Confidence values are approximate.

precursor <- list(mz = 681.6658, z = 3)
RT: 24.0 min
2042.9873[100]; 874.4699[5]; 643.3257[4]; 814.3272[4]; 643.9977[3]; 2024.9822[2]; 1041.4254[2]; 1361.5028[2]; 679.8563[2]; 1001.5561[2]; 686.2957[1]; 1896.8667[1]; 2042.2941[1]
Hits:
#1 DMRPGEEPEKPDATMLVK 60%
Measured neutral mass: 2041.976 Da
Identified fragments: 643.3257 is y17^3, 686.2957 is b6, 874.4699 is y8, 1041.4254 is b9, 1896.8667 is b17, 2042.9873 is p

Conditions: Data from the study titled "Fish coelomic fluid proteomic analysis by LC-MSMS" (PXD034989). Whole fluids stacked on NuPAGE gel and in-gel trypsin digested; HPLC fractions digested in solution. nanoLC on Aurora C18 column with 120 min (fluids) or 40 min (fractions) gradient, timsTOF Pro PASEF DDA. Experimental condition: organism: Oncorhynchus mykiss. The sample was digested using trypsin. Note that the instrument was timsTOF Pro.